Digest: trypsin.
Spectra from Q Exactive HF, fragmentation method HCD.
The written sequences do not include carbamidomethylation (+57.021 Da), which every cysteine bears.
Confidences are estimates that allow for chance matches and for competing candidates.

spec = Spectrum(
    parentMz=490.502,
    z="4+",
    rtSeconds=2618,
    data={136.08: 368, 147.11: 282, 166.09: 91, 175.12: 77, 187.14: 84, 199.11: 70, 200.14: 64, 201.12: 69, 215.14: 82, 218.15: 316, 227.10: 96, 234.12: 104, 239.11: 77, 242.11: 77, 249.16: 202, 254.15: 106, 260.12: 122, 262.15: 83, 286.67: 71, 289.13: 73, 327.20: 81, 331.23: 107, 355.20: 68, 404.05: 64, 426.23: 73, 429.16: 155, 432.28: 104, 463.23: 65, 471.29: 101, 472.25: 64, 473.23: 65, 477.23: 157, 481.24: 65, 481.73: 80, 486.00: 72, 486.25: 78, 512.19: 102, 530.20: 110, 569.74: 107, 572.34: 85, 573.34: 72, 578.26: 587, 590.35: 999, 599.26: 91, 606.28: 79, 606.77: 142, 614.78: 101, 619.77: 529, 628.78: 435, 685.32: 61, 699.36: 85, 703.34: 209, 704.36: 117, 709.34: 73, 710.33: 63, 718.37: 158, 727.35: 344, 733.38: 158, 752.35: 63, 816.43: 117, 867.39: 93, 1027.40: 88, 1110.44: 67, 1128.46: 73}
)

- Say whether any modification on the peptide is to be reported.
  Modifications to report: none.

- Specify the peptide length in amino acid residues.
  It contains 18 residues.

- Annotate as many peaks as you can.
  y1 +K = 147.11 | y2 +A = 218.15 | y3 +I = 331.23 | y4 +T = 432.28 | y6 +TG = 590.35 | b2 +KC = 289.13 | b6 = 727.35 | b8²⁺ +PE = 477.23 | b10²⁺ +SD = 578.26 | b11²⁺ +T = 628.78 | b12²⁺ +L = 685.32 | y2-H2O = 200.14 | y2-NH3 = 201.12 | y5-H2O = 471.29 | y6-H2O²⁺ = 286.67 | b6-H2O = 709.34 | b6-NH3 = 710.33 | b10-NH3²⁺ = 569.74 | b11-H2O²⁺ = 619.77 | a6 = 699.36 | prec-H2O⁴⁺ = 486.00 | prec-NH3⁴⁺ = 486.25 | TL-CO internal = 187.14 | PE-CO internal = 199.11 | TL internal = 215.14 | PE internal = 227.10 | TH internal = 239.11 | TGT-H2O internal = 242.11 | TGT internal = 260.12 | PESD internal = 429.16 | PESDT internal = 530.20

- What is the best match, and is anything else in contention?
  KCTVTHPESDTLTGTIAK (confidence 99%)

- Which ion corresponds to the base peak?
  The m/z 590.35 peak is y6, meaning the last 6 residues (TGTIAK), charge 1+.

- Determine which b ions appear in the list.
  b2, b6, b8, b10, b11 and b12.

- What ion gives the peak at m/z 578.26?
  For m/z 578.26, the assignment is b10²⁺: the first 10 residues (KCTVTHPESD), charge 2+.

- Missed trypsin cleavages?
  Yes; the enzyme missed 1, after K1.